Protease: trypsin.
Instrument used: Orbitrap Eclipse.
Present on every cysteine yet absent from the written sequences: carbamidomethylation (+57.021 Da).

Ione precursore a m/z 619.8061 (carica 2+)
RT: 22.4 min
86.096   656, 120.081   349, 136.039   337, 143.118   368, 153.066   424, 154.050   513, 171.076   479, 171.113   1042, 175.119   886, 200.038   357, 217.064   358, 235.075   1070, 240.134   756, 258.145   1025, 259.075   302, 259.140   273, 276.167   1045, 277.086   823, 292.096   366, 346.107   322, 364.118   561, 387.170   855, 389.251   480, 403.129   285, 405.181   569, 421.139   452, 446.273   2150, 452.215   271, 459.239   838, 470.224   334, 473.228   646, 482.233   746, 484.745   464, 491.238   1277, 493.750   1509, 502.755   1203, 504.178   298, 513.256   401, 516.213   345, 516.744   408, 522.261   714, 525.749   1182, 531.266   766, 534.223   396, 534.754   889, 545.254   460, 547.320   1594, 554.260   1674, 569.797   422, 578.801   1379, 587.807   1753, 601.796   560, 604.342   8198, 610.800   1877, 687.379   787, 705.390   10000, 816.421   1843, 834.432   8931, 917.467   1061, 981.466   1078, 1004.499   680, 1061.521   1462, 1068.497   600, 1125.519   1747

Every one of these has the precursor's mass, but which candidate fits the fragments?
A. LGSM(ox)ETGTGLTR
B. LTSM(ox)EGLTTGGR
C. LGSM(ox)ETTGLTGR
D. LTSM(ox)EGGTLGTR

Answer: A
b and y ion matches: 17 for A, 3 for B, 14 for C and 6 for D.

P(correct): 0.99
Assigned peaks:
705.390 y7
834.432 y8
604.342 y6
446.273 y4
610.800 p-H2O 2+
816.421 y8-H2O
587.807 p-CH4SO 2+
1125.519 y11
554.260 y11-H2O 2+
547.320 y5
1061.521 y11-CH4SO
491.238 y9 2+
502.755 y10-CH4SO 2+
525.749 y10-H2O 2+
981.466 y9
235.075 int SM(ox)
917.467 y9-CH4SO
276.167 y2
171.113 b2
258.145 b3
534.754 y10 2+
175.119 y1
387.170 b4-H2O
459.239 y9-CH4SO 2+
277.086 int M(ox)E
687.379 y7-H2O
240.134 b3-H2O
482.233 y9-H2O 2+
1004.499 y10-CH4SO
86.096 immonium L/I
1068.497 y10
405.181 b4
364.118 int SM(ox)E
389.251 y3
421.139 int GSM(ox)E
534.223 b5
143.118 a2
292.096 int GSM(ox)
217.064 int SM(ox)-H2O
516.213 b5-H2O
470.224 b5-CH4SO
346.107 int SM(ox)E-H2O
259.075 int M(ox)E-H2O
259.140 y2-NH3